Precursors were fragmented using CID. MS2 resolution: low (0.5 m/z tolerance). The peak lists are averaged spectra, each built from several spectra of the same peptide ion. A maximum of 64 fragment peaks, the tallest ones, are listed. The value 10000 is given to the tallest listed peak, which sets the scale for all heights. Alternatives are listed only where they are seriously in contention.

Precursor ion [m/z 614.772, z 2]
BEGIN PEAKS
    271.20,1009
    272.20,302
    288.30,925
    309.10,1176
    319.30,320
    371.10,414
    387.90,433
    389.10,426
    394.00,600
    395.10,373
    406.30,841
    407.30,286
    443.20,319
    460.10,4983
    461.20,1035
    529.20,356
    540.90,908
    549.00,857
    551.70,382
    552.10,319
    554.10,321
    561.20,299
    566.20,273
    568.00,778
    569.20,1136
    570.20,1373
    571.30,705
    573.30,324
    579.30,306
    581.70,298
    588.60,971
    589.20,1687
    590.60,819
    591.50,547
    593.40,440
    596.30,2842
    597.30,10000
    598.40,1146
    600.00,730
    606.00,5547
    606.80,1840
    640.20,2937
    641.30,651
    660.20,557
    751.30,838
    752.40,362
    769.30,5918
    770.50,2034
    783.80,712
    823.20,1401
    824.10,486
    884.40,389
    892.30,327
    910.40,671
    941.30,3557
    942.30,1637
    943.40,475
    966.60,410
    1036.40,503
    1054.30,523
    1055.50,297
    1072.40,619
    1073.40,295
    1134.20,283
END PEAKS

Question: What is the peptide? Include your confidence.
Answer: MRGDEAYSGSR
Conf.: 0.99

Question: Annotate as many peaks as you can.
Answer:
271.20: b2-NH3
406.30: y4
407.30: y4 isotope
443.20: b4-NH3
460.10: b4
461.20: b4 isotope
552.10: y5-NH3
561.20: a5
569.20: y5
589.20: b5
606.00: precursor-H2O++
640.20: y6
641.30: y6 isotope
660.20: b6
751.30: y7-H2O
752.40: y7-H2O isotope
769.30: y7
823.20: b7
824.10: b7 isotope
884.40: y8
892.30: b8-H2O
910.40: b8
941.30: y9
942.30: y9 isotope
1036.40: b10-H2O
1054.30: b10
1055.50: b10 isotope